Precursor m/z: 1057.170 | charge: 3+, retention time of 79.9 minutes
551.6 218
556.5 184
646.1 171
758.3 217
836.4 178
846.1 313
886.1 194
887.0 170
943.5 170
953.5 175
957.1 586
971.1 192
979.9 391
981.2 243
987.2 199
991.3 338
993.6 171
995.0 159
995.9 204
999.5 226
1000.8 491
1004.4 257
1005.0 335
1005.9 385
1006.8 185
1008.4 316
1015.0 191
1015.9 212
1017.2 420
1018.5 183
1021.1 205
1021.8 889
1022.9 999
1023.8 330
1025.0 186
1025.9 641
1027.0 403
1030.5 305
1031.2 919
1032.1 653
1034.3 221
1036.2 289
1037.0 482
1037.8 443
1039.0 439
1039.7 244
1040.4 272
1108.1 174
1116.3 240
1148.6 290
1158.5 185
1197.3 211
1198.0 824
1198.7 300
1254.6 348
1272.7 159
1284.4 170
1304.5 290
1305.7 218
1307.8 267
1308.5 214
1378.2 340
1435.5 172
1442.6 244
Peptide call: (+57.02)-DLEFTIYDDDDVSPFLDGLEERPQRK - speculative; alternatively D(+57.02)LEFTIYDDDDVSPFLDGLEERPQRK - speculative
Precursor neutral mass: 3168.488 Da
Identified fragments (top candidate): 1198.0 is y20++ | 1000.8 is y17++ | 1254.6 is y21++ | 1378.2 is y23++ | 1304.5 is y22++ | 1442.6 is y24++ | 1116.3 is y19++ | 886.1 is y15++ | 836.4 is y14++ or y21+++ | 943.5 is y16++ | 1284.4 is b10

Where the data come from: Sample details: material: liver. Digest: trypsin. Precursor fragmentation: CID. Low-resolution MS/MS; allow 0.5 m/z on fragment masses.